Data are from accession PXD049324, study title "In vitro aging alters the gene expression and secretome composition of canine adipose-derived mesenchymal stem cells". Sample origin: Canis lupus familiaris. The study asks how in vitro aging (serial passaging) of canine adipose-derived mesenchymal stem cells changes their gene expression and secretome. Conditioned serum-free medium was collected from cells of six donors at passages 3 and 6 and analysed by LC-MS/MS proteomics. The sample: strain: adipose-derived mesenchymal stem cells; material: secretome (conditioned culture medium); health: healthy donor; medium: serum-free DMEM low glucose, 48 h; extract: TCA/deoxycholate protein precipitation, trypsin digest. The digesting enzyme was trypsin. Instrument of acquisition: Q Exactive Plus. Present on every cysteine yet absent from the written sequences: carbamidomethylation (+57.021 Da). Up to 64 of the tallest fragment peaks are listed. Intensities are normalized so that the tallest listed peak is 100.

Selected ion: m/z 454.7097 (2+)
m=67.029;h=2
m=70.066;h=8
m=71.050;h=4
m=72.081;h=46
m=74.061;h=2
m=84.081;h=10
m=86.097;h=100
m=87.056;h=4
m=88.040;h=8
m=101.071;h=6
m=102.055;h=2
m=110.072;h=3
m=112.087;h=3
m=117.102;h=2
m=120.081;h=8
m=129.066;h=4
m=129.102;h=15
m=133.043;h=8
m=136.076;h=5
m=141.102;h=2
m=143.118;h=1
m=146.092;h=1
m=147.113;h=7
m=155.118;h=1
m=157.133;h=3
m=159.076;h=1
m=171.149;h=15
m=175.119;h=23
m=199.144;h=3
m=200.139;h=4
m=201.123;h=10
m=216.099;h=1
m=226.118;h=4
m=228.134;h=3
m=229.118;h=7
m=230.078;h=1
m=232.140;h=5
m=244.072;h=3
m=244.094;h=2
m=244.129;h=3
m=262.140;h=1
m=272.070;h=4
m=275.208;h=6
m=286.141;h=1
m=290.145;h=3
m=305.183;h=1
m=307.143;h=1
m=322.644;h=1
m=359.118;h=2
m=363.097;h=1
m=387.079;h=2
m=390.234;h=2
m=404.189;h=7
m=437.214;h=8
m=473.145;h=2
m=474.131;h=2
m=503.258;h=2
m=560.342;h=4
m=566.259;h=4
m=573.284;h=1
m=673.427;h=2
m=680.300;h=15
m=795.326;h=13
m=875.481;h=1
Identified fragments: immonium L/I 86.097, y1 175.119, y5 680.300, y6 795.326, a2 201.123, immonium F 120.081, y3 437.214, immonium D 88.040, b2 229.118, immonium N 87.056, y4 566.259, y2 290.145, immonium R-NH3 112.087, immonium E 102.055, internal DNE 359.118, internal NE 244.094, internal DN 230.078, internal NE-CO 216.099
Proposed sequence: LDNEFDR
Confidence: confident, 99%
Modified residues: none | Intensity explained: 50% | From protein: EMILIN-2 (EMILIN2, A0A8C0RW19) | Position in protein: 2390-2396 | Protein's organism: Canis lupus | Order not fixed by the main ion series: none